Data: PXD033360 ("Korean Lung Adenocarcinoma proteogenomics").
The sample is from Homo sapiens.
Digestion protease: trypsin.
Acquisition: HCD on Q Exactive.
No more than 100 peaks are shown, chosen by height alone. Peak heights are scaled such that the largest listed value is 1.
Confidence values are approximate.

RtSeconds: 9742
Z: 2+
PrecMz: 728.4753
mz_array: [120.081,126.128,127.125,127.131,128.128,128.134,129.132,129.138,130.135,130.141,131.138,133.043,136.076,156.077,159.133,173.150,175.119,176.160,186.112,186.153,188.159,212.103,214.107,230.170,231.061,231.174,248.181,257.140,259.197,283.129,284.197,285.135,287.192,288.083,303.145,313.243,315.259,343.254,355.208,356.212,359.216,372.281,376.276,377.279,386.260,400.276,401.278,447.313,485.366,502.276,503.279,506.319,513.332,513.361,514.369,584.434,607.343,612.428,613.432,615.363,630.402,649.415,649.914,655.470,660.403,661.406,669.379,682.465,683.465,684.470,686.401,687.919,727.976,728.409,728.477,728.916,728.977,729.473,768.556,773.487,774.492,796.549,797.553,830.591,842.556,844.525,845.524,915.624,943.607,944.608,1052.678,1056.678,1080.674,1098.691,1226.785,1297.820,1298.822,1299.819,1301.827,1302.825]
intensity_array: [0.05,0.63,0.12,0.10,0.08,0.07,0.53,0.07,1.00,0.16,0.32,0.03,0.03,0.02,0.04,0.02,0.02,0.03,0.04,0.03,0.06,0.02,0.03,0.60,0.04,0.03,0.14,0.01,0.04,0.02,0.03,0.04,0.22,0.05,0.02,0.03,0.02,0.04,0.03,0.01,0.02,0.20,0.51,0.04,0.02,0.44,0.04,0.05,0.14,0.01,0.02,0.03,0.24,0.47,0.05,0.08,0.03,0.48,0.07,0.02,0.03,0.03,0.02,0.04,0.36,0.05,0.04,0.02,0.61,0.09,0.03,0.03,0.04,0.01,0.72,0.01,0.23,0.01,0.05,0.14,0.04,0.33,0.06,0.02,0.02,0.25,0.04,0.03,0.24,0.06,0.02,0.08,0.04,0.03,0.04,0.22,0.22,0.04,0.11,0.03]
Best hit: [+229.1629]-GLLVAIFHK[+229.1629]
Estimated confidence: secure, 99%
Modified residues: a TMT 6/10/11-plex tag on the N-terminus and a TMT 6/10/11-plex tag on K9 | Calculated mass: 1454.9379 Da | Matched intensity: 81% | Bonds covered: 8 of 8 | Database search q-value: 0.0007 | Protein: Protein S100-A6 (S100A6, P06703) | Protein positions: 10-18 | Precursor neutral mass: 1454.936 Da | Peptide ends: one end was not made by the enzyme | Residues whose order the peaks leave open: none
Ions assigned: tag reporter = 130.135, p++ = 728.477, tag reporter = 126.128, b5 = 683.465, tag ion = 230.170, tag reporter = 129.132, y1 = 376.276, b4 = 612.428, b3 = 513.361, b2 = 400.276, y3 = 660.403, b6 = 796.549, tag reporter = 131.138, y5 = 844.525, y2 = 513.332, p++ M+1 = 728.977, b1 = 287.192, a2 = 372.281, tag reporter = 130.141, a3 = 485.366, y4 = 773.487, tag reporter = 127.125, tag reporter = 127.131, b5 M+1 = 684.470, a4 = 584.434, tag reporter = 128.128, y7 = 1056.678, tag reporter = 128.134, tag reporter = 129.138, b4 M+1 = 613.432, b6 M+1 = 797.553, imm(F) = 120.081, a6 = 768.556, b3 M+1 = 514.369, y3 M+1 = 661.406, a1 = 259.197, int(FH) = 285.135, a5 = 655.470, y4 M+1 = 774.492, y5 M+1 = 845.524, b8 = 1080.674, b2 M+1 = 401.278, y1 M+1 = 377.279, tag ion M+1 = 231.174, int(LVA) = 284.197, a8 = 1052.678, int(FH-CO) = 257.140, p++ M+2 = 729.473